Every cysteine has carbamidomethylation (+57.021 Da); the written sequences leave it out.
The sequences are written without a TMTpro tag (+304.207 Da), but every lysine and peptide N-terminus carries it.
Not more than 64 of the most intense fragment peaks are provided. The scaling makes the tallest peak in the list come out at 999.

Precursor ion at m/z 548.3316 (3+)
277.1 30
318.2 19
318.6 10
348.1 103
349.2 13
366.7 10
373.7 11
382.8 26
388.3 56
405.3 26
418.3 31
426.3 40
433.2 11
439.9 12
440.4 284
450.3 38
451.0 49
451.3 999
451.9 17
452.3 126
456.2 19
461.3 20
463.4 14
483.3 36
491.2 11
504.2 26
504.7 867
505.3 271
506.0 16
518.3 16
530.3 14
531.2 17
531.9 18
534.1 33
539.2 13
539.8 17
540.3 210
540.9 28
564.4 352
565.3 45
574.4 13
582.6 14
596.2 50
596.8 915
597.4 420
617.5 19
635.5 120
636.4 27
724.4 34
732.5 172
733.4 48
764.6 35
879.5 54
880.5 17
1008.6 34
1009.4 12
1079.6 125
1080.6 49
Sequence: LQWFEALK 99%
Elemental formula: C67[13C]14H125N13[15N]4O18
Mass error: -0.6 ppm
Intensity explained: 72%
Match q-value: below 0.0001
Taxon: Streptomyces formicae
Residues the ladder does not order: Q2-W3
Ions assigned:
| m/z | ion |
|---|---|
| 451.3 | y1 |
| 564.4 | y2 |
| 635.5 | y3 |
| 764.6 | y4 |
| 382.8 | y4^2 |
| 418.3 | b1 |
| 732.5 | b3 |
| 879.5 | b4 |
| 440.4 | b4^2 |
| 1008.6 | b5 |
| 504.7 | b5^2 |
| 1079.6 | b6 |
| 596.8 | b7^2 |
| 540.3 | b6^2 or y6-H2O^2 |
| 565.3 | y2 13C |
| 636.4 | y3 13C |
| 733.4 | b3 13C |
| 880.5 | b4 13C |
| 1009.4 | b5 13C |

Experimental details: In terms of species, the sample is from Streptomyces formicae. The sample: material: whole-cell biomass; medium: SFM agar; time: 5 days growth. Proteolytic enzyme: trypsin. Spectra from Orbitrap Eclipse, fragmentation method CID. Fragment m/z values are accurate only to about 0.5.